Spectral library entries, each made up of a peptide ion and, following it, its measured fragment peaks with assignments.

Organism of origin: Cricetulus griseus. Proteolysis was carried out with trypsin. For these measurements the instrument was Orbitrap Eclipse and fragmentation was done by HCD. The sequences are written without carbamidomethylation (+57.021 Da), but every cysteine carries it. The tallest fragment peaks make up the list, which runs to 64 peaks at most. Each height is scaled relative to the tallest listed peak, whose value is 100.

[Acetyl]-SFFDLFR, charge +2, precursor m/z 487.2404
102.055	2	a1
102.696	1	?
120.069	2	?
120.072	1	?
120.080	100	Imm-F
129.012	1	?
130.050	2	b1
158.093	2	y1-NH3
175.118	9	y1
199.160	1	?
212.159	1	?
235.109	1	internal-FD-CO
259.107	12	b2-H2O
263.101	1	internal-FD
267.148	10	internal-FF-CO
277.117	1	b2
295.145	2	internal-FF
305.160	3	y2-NH3
322.185	6	y2
410.171	3	internal-FFD
435.270	19	y3
463.230	2	?
533.270	1	y4-NH3
550.297	36	y4
691.045	1	?
691.196	1	?
697.364	39	y5
844.431	4	y6
1014.335	1	?
Estimated probability: 99%

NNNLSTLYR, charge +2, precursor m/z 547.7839
120.080	56	?
128.053	13	?
129.102	64	?
130.086	21	?
136.075	48	Imm-Y
147.113	42	?
159.076	10	?
165.100	12	?
173.074	28	?
175.119	36	y1
184.071	16	?
185.165	11	?
187.108	9	?
200.139	9	?
201.122	16	?
210.025	95	?
211.144	13	?
212.067	28	b2-NH3
215.139	9	?
229.093	41	b2
230.151	11	?
248.160	51	?
272.169	9	?
276.135	8	?
309.083	9	?
324.227	9	?
325.186	20	?
326.108	15	b3-NH3
338.182	18	y2
343.136	20	b3
361.244	36	?
389.165	23	?
406.697	10	?
412.102	24	?
427.075	12	?
434.240	12	y3-NH3
438.273	13	?
442.219	11	?
449.715	21	?
451.266	13	y3
526.143	39	?
530.265	10	?
552.313	33	y4
571.379	72	?
633.332	11	?
637.213	12	?
639.344	86	y5
675.329	13	?
682.879	14	?
685.422	85	?
736.273	14	?
737.356	9	?
752.429	43	y6
753.442	13	?
772.442	8	?
786.416	8	?
801.359	8	?
849.422	8	?
866.477	47	y7
883.427	9	?
887.499	26	?
990.498	16	?
991.492	16	?
997.450	100	?
Estimated probability: 99%